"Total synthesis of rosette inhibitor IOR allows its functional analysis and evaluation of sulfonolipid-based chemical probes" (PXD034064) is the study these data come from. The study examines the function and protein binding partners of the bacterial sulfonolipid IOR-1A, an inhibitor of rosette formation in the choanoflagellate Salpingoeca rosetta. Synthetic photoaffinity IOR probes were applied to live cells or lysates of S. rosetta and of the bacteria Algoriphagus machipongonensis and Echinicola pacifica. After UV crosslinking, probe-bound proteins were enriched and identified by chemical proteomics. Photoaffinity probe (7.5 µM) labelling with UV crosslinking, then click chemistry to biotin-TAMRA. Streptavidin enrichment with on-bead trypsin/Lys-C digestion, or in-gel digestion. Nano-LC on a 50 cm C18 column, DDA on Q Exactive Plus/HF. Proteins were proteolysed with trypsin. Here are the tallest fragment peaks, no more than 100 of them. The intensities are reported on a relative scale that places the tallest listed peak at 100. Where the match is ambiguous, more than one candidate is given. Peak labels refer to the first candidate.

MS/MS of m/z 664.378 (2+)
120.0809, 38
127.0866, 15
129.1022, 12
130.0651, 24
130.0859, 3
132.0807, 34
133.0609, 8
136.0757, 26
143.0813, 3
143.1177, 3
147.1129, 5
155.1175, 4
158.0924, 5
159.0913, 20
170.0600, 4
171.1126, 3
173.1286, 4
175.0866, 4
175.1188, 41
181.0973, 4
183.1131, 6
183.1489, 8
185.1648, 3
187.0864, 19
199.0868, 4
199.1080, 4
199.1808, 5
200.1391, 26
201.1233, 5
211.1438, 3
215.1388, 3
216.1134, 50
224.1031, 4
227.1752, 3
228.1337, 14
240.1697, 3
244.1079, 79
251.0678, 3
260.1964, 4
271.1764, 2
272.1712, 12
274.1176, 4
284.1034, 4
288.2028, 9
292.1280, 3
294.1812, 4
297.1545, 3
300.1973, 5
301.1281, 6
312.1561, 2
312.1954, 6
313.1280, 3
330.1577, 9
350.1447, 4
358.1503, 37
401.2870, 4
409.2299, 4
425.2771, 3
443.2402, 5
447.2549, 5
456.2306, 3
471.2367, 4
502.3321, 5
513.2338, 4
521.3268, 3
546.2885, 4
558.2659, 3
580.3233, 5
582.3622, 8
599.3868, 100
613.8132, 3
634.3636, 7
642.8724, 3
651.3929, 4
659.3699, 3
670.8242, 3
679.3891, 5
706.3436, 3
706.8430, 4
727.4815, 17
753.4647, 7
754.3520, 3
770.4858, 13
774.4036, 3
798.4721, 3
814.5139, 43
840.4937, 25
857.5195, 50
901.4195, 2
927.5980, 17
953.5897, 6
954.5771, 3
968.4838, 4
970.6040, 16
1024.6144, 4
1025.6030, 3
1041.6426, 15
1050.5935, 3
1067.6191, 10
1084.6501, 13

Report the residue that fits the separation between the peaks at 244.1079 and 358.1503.
Measured gap 114.0424 versus residue mass 114.0429: a match to asparagine (N).

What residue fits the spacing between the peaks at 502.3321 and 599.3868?
Gap: 97.0547 | Match: proline (P) | Residue mass: 97.0528

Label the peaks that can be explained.
175.1188 y1, 288.2028 y2, 401.2870 y3, 502.3321 y4, 599.3868 y5, 300.1973 y5 2+, 770.4858 y6, 857.5195 y7, 970.6040 y8, 1084.6501 y9, 244.1079 b2, 358.1503 b3, 471.2367 b4, 558.2659 b5, 158.0924 y1-NH3, 271.1764 y2-NH3, 582.3622 y5-NH3, 753.4647 y6-NH3, 840.4937 y7-NH3, 1067.6191 y9-NH3, 216.1134 a2, 330.1577 a3, 443.2402 a4, 171.1126 int PT-CO, 173.1286 int LS-CO, 181.0973 int PT-H2O, 183.1131 int LS-H2O, 199.1080 int PT, 199.1808 int LL-CO, 200.1391 int NL-CO, 201.1233 int LS, 215.1388 int TL, 227.1752 int LL, 228.1337 int NL, 301.1281 int WN, 425.2771 int PTLL, 159.0913 W immonium

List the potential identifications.
1. GWNLSK[Carbamyl]PTLLR (90%)

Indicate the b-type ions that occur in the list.
b2, b3, b4 and b5.

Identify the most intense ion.
The ion observed at m/z 599.3868 is y5. It represents the last 5 residues (PTLLR), charge 1+.

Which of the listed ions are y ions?
y1, y2, y3, y4, y5, y6, y7, y8 and y9.

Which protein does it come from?
EF-hand domain-containing protein (PTSG_06715, F2UEK7, Salpingoeca rosetta), residues 247 to 257.